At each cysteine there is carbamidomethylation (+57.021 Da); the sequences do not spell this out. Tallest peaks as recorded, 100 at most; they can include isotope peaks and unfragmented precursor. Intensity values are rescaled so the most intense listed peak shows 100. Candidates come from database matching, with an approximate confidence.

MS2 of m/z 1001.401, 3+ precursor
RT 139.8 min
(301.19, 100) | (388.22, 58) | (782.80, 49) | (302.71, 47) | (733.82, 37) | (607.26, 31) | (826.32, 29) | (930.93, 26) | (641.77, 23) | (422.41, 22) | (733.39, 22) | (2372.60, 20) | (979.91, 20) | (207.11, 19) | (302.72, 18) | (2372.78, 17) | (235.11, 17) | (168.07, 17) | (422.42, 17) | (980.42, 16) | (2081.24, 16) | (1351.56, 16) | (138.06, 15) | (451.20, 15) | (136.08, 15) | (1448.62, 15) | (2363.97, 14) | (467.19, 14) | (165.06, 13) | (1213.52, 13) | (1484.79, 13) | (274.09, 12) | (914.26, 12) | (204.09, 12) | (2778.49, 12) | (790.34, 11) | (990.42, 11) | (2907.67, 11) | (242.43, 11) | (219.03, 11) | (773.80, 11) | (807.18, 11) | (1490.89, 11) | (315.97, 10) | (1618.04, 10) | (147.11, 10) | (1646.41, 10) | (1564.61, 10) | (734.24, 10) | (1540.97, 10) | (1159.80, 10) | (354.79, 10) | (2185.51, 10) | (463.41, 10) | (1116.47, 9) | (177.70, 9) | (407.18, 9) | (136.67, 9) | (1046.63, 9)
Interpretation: AYSYFASS(+79.97)SPPLSPSS(+79.97)PS(+79.97)ESPTFSPGK (60%) or AYSYFASS(+79.97)SPPLSPS(+79.97)SPSES(+79.97)PTFSPGK (15%) or AYSYFASSS(+79.97)PPLSPS(+79.97)SPS(+79.97)ESPTFSPGK (10%) or another sequence or form (15%)
The fragments leave the site open.
Protein's organism: Homo sapiens | Precursor neutral mass: 3001.181 Da
Peaks accounted for under the best match:
147.11,y1
301.19,y3
388.22,y4
733.39,y7
1116.47,y10
1213.52,y11
607.26,y11²⁺
1564.61,y14
782.80,y14²⁺
826.32,y15²⁺
979.91,y18²⁺
235.11,b2
790.34,b7
1351.56,b12
641.77,y12-H3PO4²⁺
733.82,y14-H3PO4²⁺
773.80,y14-H2O²⁺
930.93,y18-H3PO4²⁺
467.19,b4-H2O
207.11,a2
136.08,Imm-Y
980.42,y18²⁺ isotope

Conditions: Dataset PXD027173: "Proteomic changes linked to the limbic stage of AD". Sample from Homo sapiens. Sample conditions: material: brain tissue, perirhinal cortex; clinical group: Alzheimer's disease (Braak stage III-IV); extract: Fe(III)-IMAC phosphopeptide enrichment. Protease for the digest: trypsin. Precursors were fragmented using HCD; instrument: Q Exactive HF.